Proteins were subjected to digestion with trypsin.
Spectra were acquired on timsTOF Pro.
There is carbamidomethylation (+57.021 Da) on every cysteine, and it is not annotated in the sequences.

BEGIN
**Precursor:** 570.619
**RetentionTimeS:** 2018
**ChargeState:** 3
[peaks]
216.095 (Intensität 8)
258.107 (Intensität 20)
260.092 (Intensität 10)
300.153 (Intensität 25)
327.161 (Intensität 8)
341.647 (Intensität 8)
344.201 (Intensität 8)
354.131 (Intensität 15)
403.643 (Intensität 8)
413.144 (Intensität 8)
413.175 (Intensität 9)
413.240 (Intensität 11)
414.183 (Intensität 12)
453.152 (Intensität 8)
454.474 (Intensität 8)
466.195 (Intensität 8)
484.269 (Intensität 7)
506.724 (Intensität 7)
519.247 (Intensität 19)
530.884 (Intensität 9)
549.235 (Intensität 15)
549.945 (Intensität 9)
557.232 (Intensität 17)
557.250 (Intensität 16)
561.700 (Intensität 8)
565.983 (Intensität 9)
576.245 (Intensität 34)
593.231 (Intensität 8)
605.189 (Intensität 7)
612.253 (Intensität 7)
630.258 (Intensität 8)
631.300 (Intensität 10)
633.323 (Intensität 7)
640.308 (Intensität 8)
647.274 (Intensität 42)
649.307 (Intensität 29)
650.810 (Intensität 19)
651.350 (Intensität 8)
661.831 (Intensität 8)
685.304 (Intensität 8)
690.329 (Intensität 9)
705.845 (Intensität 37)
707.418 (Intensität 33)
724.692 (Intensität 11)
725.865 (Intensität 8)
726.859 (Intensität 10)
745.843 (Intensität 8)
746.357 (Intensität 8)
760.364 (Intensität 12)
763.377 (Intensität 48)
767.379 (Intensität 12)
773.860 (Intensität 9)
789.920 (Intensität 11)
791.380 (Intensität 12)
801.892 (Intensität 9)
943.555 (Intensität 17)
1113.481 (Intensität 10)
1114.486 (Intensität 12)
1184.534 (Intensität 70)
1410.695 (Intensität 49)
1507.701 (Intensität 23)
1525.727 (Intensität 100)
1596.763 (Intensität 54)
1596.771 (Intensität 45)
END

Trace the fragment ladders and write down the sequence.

Precursor neutral mass is 1708.835 Da (m/z 570.619, charge state 3+).

From the C-terminus, the y series, with water plus one proton (19.018) as its origin:
y? 413.175: +394.157 = a gap, not read here
y? 576.245: +163.070 = Y
y? 647.274: +71.029 = A
y? 760.364: +113.090 = L/I
y? 1113.481: +353.117 = a gap, not read here
y? 1184.534: +71.053 = A
y? 1410.695: +226.161 = tentatively L/I + L/I
y? 1525.727: +115.032 = D
y? 1596.763: +71.036 = A
Gap between the last y ion and the whole peptide (MH+): 113.08 = L/I

The b series is read from the N-terminus and starts from a proton (1.007):
b? 300.153: +299.146 = a gap that could be L/I + W
b? 413.240: +113.087 = L/I

The complement of y 1184.534 lies 113.08 from b 413.240: L/I

The steps fix LADLLA[gap 353.117]LAY[gap 394.157], where a mass stands for residues that they leave open. Any L could be I.

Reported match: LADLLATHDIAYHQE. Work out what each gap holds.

Gap 353.117 -> THD (353.134)
Gap 394.157 -> HQE (394.160)
Peptide mass: 1708.842 Da (calculated).

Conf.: 99%
Fragment assignments: 413.18 y3, 576.25 y4, 647.27 y5, 760.36 y6, 506.72 y8²⁺, 1113.48 y9, 557.25 y9²⁺, 1184.53 y10, 649.31 y11²⁺, 1410.70 y12, 705.85 y12²⁺, 1525.73 y13, 763.38 y13²⁺, 1596.76 y14, 300.15 b3, 413.24 b4, 258.11 y2-H2O, 630.26 y5-NH3, 640.31 y11-H2O²⁺, 1507.70 y13-H2O, 1114.49 y9+i